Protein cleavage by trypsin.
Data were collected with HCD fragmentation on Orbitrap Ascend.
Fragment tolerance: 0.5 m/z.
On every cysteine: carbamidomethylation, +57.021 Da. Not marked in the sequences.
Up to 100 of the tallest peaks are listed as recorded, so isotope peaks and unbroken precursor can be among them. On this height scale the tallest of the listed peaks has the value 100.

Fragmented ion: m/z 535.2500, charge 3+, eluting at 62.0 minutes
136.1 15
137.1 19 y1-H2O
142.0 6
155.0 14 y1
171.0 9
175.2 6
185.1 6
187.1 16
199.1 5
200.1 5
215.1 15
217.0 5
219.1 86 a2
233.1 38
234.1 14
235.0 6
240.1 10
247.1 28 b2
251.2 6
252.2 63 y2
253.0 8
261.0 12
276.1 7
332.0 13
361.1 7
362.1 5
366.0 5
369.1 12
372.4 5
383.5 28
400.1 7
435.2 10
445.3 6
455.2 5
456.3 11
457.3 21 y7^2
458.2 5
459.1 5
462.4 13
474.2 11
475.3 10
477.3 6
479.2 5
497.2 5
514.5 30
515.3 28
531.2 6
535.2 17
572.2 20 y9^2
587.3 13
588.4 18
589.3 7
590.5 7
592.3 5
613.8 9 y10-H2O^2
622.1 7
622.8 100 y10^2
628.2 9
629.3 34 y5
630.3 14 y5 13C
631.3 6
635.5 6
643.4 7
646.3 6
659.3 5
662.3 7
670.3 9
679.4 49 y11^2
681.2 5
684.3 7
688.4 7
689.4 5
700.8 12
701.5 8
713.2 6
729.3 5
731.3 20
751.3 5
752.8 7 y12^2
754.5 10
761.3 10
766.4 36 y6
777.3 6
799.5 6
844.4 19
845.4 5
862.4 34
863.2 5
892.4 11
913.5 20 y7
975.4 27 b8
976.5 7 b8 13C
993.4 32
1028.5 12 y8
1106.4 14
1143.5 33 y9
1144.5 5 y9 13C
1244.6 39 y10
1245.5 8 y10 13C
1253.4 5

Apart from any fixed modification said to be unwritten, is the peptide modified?
Yes. Modification list: a heavy SILAC label on K13.

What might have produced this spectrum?
VFITDDFHDMMPK(+8), probability 0.99

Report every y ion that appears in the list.
y1, y2, y5, y6, y7, y8, y9, y10, y11 and y12.

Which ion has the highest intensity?
That's y10^2 at m/z 622.8, in other words the last 10 residues (TDDFHDMMPK), charge 2+.

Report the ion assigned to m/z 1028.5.
What appears at m/z 1028.5 is y8, namely the last 8 residues (DFHDMMPK), charge 1+.

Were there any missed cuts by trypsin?
Count: 0.